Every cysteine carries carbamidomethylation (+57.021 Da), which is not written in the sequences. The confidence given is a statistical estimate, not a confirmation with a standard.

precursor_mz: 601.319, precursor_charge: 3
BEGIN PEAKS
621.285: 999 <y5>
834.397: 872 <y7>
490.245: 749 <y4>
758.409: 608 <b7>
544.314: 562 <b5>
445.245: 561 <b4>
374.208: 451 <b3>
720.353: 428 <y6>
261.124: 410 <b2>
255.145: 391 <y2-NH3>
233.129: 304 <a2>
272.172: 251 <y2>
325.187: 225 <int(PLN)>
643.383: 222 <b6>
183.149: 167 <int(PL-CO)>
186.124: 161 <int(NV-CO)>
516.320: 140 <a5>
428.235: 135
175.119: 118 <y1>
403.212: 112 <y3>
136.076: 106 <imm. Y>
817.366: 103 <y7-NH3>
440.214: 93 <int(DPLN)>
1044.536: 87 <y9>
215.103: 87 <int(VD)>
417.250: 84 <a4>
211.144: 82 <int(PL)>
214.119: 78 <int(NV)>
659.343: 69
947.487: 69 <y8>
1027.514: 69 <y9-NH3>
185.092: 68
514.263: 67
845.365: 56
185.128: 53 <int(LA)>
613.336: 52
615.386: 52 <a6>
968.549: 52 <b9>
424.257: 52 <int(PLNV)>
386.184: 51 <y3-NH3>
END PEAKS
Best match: PYLAVVDPLNVMSMPR
Match confidence: 0.99
Competing matches: -
Calculated mass: 1800.9266 Da; Observed mass: 1800.935 Da

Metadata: Proteolysis: trypsin. Fragmentation was done with HCD.